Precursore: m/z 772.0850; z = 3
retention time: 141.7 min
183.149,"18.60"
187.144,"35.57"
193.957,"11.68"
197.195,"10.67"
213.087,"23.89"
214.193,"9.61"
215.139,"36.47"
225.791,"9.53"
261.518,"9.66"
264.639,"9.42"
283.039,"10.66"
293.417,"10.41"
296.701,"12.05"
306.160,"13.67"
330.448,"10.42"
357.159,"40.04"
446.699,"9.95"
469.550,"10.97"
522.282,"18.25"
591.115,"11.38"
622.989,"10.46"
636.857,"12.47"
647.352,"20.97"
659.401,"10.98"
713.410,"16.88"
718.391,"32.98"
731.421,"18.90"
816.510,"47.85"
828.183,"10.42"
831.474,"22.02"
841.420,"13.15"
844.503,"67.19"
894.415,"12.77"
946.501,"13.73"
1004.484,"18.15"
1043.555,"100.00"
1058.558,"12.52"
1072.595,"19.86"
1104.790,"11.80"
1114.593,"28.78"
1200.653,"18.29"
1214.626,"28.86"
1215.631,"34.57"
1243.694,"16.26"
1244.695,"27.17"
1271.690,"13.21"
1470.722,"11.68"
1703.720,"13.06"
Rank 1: RFVGLGTLPMQAPDLAVLEMR
P(correct): 99%
Molecular formula: C103H172N28O28S2; Precursor error: -0.2 ppm; Matched intensity: 61%; Backbone bonds with an ion: 10 of 20; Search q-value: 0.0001; Source protein: 2-amino-3-carboxymuconate-6-semialdehyde decarboxylase (ACMSD, A0A671VSR5); Organism: Sparus aurata; Order taken from the database: R1-T7, P9-M10, V17-E19, M20-R21
What each peak is: 187.144 internal TL-CO; 213.087 internal PD; 215.139 internal TL; 306.160 y2; 357.159 internal PMQ; 522.282 y9^2; 647.352 y5; 713.410 b7-H2O; 718.391 y6; 731.421 b7; 816.510 a8; 831.474 y7; 844.503 b8; 946.501 y8; 1043.555 y9; 1072.595 b10; 1114.593 y10; 1200.653 b11; 1243.694 a12; 1271.690 b12

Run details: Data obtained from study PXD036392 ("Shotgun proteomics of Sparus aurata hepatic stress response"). Sample from Sparus aurata. Sample details: material: liver; trial: overcrowding; time: 54 days. Digested with trypsin. Analysis was carried out on Q Exactive.